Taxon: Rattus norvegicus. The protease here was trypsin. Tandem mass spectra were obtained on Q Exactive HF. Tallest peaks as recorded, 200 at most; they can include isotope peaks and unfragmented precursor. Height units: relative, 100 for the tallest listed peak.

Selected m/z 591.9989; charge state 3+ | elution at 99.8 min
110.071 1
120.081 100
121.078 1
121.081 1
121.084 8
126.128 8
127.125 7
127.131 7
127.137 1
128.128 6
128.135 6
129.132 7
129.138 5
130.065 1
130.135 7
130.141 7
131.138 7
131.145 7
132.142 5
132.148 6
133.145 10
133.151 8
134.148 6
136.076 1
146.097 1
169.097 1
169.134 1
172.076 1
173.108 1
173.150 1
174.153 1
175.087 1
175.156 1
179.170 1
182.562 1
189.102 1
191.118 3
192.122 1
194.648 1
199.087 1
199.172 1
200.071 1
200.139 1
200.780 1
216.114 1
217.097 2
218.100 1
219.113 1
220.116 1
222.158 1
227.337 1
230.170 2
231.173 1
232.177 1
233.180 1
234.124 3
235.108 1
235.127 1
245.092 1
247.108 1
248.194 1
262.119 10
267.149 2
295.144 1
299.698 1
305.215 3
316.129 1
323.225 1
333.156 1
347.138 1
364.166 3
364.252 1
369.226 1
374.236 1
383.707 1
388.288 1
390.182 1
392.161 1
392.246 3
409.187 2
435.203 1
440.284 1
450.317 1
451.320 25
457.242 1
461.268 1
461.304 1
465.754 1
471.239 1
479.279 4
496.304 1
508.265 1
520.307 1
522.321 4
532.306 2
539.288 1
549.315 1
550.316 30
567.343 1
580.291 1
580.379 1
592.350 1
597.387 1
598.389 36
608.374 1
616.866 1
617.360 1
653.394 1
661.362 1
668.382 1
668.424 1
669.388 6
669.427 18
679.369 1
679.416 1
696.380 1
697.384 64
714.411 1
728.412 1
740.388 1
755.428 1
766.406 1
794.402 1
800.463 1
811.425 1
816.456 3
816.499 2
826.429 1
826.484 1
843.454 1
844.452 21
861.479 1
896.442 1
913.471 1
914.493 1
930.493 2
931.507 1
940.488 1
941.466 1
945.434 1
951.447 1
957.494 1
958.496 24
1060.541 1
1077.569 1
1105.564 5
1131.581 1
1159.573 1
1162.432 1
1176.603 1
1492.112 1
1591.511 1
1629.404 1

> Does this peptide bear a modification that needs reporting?
Yes. Modification list: a TMTpro tag on the N-terminus and a TMTpro tag on K10.

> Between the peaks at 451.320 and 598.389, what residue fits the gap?
That is a gap of 147.069, so it matches phenylalanine (F) (residue mass 147.068).

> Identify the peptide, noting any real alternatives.
[TMTpro]-SSAFFNFAFK[TMTpro] [almost certain, 99%]

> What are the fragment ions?
immonium F 120.081
b4 697.384
y2 598.389
b3 550.316
y1 451.320
b6 958.496
b5 844.452
y3 669.427
FN internal 262.119
tag reporter 133.145
tag reporter 133.151
tag reporter 126.128
immonium F M+1 121.084
tag reporter 127.125
tag reporter 131.138
tag reporter 131.145
tag reporter 129.132
tag reporter 130.135
tag reporter 130.141
tag reporter 127.131
tag reporter 134.148
tag reporter 128.135
a4 669.388
tag reporter 132.148
tag reporter 128.128
b7 1105.564
tag reporter 129.138
tag reporter 132.142
b2 479.279
a3 522.321
FN-28 internal 234.124
intact tag 305.215
AF-28 internal 191.118
a5 816.456
b1 392.246
b3-18 532.306
y4 816.499
FF-28 internal 267.149
FFN internal 409.187
AF internal 219.113
b2-18 461.268
y2^2 299.698
NFA internal 333.156
FF internal 295.144
b6-17 941.466
b8-17 1159.573
b4-18 679.369
FN-28 internal M+1 235.127
a7 1077.569
b6-18 940.488
y2-18 580.379
a1 364.252
AF internal M+1 220.116
AF-28 internal M+1 192.122
tag reporter 127.137
b8 1176.603